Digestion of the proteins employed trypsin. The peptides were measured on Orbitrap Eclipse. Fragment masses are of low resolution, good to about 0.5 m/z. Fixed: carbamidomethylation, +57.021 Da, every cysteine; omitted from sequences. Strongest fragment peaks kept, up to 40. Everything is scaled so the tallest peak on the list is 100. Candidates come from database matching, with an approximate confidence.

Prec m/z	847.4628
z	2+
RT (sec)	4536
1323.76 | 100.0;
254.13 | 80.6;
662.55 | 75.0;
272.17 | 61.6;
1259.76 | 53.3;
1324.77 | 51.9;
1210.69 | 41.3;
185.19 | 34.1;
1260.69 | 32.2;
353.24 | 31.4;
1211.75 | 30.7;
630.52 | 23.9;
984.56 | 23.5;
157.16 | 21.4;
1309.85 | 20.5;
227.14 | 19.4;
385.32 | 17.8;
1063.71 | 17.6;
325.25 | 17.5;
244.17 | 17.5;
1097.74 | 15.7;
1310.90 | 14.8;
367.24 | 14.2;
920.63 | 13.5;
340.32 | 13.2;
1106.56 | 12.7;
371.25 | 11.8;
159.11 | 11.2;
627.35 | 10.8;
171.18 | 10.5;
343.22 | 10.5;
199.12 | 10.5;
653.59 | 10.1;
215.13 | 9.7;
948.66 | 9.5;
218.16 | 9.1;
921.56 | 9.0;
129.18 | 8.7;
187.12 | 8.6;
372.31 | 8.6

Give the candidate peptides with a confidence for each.
1. VATLVFDNLDSFKPK [99%]

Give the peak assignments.
y1-H2O+ 129.18, b2+ 171.18, y2-NH3+ 227.14, y2+ or a3+ 244.17, b3-H2O+ 254.13, b3+ 272.17, b4-H2O+ 367.24, b4+ 385.32, y8+ 948.66, y9+ 1063.71, y10+ 1210.69, y10+ M+1 1211.75, y11+ 1309.85, y11+ M+1 1310.90

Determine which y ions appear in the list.
y8, y9, y10 and y11.

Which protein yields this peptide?
RAP domain-containing protein (TGME49_237010, S8EW79), residues 360 to 374.

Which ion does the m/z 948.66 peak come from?
The m/z 948.66 peak is y8+, meaning the last 8 residues (NLDSFKPK), charge 1+.

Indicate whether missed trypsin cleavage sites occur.
None were missed.